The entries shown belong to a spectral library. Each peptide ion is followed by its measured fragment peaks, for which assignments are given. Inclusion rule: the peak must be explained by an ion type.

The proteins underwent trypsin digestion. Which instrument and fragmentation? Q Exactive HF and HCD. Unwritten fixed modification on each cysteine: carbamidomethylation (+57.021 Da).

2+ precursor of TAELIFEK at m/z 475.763
(102.055, 3) E immonium|(120.081, 3) F immonium|(129.102, 8) y1-H2O|(130.086, 5) y1-NH3|(145.097, 100) a2|(147.112, 12) y1|(155.081, 2) b2-H2O|(173.092, 65) b2
(201.088, 6) AE internal|(215.138, 2) EL-CO internal|(227.176, 2) LI internal|(233.165, 3) IF-CO internal|(243.134, 9) EL internal|(258.145, 9) y2-H2O|(261.161, 2) IF internal|(276.155, 16) y2
(277.118, 8) FE internal|(284.124, 2) b3-H2O|(302.135, 16) b3|(314.170, 5) AEL internal|(338.209, 5) ELI-H2O internal|(356.215, 8) ELI internal|(397.207, 1) b4-H2O|(415.218, 3) b4
(423.223, 44) y3|(536.308, 22) y4|(649.392, 28) y5|(760.423, 10) y6-H2O|(778.434, 57) y6|(849.469, 17) y7
Confidence: almost certain, 99%